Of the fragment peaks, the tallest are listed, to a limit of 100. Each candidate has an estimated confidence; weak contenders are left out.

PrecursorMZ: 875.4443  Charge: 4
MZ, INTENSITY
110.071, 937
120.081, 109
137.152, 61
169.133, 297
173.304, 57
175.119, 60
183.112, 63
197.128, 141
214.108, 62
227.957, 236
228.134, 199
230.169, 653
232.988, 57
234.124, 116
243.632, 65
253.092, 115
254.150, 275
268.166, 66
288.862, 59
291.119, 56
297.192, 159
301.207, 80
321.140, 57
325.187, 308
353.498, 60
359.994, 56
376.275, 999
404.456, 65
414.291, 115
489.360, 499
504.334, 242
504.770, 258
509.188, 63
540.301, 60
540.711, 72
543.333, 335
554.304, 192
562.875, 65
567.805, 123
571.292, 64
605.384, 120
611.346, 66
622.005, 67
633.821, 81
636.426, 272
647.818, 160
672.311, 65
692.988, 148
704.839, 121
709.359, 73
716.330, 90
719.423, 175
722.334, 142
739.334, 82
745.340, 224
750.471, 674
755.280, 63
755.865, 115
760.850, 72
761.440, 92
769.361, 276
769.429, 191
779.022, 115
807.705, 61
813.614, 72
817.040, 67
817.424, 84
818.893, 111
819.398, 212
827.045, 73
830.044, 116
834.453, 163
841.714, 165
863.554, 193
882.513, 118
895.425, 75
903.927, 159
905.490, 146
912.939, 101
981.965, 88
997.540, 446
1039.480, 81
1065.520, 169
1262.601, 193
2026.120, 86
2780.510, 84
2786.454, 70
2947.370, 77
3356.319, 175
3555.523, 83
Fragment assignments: 376.275 (y1), 489.360 (y2), 636.426 (y3), 750.471 (y4), 863.554 (y5), 301.207 (b1), 414.291 (b2), 543.333 (b3), 769.429 (b5), 882.513 (b6), 997.540 (b7), 567.805 (b8 2+), 647.818 (b9 2+), 704.839 (b10 2+), 769.361 (b11 2+), 818.893 (b12 2+), 912.939 (b14 2+), 692.988 (b16 3+), 841.714 (b21 3+), 760.850 (b11-NH3 2+), 903.927 (b14-H2O 2+), 228.134 (int. IN), 253.092 (int. DH), 110.071 (imm(H)), 120.081 (imm(F)), 230.169 (whole tag), 819.398 (b12 2+ 13C)
Peptide call: [TMT6plex]-AIEPELDHC[Carbamidomethyl]NEVSTHDSSTNGLINFIK[TMT6plex]
Certainty: almost certain
Mods: a TMT 6/10/11-plex tag on the N-terminus, carbamidomethylation on C9 and a TMT 6/10/11-plex tag on K27 | Elemental formula: C145[13C]8H242N38[15N]2O51S | Error: -0.6 ppm | Share of listed intensity explained: 52% | Order not shown by the fragments: P4-E5, S13-T14, H15-D16, S17-G21

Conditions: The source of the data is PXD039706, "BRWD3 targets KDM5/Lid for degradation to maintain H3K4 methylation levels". The sample was sourced from Drosophila melanogaster. Sample details: material: embryos; time: 18-24 h after egg laying; extract: anti-HA immunoprecipitation; mixed conditions: BRWD3-HA IP and Oregon-R control IP, 3 replicates each. Proteolysis: trypsin. The peptide ions were fragmented by HCD; the mass spectrometer was Orbitrap Fusion.